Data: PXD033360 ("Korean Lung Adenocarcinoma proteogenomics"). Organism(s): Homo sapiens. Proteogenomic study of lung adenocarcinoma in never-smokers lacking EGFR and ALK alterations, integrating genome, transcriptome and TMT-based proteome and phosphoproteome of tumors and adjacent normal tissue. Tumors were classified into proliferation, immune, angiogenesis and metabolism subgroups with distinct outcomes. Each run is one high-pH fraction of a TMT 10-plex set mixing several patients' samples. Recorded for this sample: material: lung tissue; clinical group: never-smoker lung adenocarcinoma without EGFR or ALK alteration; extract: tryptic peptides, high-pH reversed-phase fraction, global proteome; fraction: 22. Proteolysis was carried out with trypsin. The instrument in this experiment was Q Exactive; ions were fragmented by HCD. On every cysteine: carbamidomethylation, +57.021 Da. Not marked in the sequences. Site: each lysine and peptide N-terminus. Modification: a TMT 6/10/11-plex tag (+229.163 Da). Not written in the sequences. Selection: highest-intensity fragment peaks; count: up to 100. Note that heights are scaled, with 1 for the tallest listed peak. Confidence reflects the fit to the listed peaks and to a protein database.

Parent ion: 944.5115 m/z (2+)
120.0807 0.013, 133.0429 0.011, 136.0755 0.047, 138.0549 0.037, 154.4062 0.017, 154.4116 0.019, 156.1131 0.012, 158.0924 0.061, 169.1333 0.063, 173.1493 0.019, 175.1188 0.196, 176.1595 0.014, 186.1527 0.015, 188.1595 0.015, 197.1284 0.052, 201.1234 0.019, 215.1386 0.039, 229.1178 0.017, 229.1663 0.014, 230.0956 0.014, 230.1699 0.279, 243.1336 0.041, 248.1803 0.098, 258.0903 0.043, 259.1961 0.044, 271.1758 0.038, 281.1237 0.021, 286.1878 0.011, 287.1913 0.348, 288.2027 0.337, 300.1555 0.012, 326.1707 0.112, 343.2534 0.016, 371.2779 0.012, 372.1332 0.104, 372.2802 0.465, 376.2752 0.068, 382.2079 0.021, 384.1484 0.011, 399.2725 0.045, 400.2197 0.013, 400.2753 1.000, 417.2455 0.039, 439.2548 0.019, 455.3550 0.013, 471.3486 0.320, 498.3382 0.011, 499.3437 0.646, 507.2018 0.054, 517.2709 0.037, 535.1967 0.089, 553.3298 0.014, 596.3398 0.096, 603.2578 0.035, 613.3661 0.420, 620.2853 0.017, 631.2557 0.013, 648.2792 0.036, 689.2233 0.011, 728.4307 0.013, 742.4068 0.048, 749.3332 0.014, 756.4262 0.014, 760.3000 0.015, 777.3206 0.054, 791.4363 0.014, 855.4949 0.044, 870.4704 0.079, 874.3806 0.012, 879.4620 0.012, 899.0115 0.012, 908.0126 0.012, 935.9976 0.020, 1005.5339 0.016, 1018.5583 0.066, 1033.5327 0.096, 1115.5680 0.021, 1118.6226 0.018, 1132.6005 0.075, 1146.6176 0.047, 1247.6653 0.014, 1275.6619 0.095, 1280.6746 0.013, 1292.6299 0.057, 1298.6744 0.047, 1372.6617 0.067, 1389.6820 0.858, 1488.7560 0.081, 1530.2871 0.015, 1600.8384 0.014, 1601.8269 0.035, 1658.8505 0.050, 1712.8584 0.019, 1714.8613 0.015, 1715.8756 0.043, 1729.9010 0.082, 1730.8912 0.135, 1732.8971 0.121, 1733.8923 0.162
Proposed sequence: GLVPCNYLEPVELR
Assignment confidence: 99%
Calculated monoisotopic mass: 1887.0127 Da
Precursor mass error: -2.3 ppm
Intensity explained: 82%
Backbone bonds with an ion: 12 of 13
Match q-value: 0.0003
Protein: Neutrophil cytosol factor 2 (NCF2, P19878)
Position in protein: 287-300
Protein's organism: Homo sapiens
Measured neutral mass: 1887.008 Da
Order not fixed by the main ion series: P10-V11
Annotated peaks: 133.0429 -> imm. C(cam); 136.0755 -> imm. Y; 158.0924 -> y1-NH3; 169.1333 -> internal VP-CO; 175.1188 -> y1; 197.1284 -> internal VP; 201.1234 -> internal VE-CO; 215.1386 -> internal LE-CO; 229.1178 -> internal VE; 230.0956 -> internal PC-CO; 230.1699 -> tag ion; 243.1336 -> internal LE; 258.0903 -> internal PC; 259.1961 -> a1; 271.1758 -> y2-NH3; 287.1913 -> b1; 288.2027 -> y2; 326.1707 -> internal EPV; 372.1332 -> internal PCN; 372.2802 -> a2; 400.2197 -> y3-NH3; 400.2753 -> b2; 417.2455 -> y3; 439.2548 -> internal LEPV; 471.3486 -> a3; 499.3437 -> b3; 535.1967 -> internal PCNY; 596.3398 -> y5-NH3; 613.3661 -> y5; 648.2792 -> internal PCNYL; 728.4307 -> a5; 742.4068 -> y6; 756.4262 -> b5; 777.3206 -> internal PCNYLE; 855.4949 -> y7; 870.4704 -> b6; 935.9976 -> prec-NH3++; 1005.5339 -> a7; 1018.5583 -> y8; 1033.5327 -> b7; 1115.5680 -> y9-NH3; 1118.6226 -> a8; 1132.6005 -> y9; 1146.6176 -> b8; 1247.6653 -> a9; 1275.6619 -> b9; 1292.6299 -> y10; 1372.6617 -> y11-NH3; 1389.6820 -> y11; 1488.7560 -> y12; 1601.8269 -> y13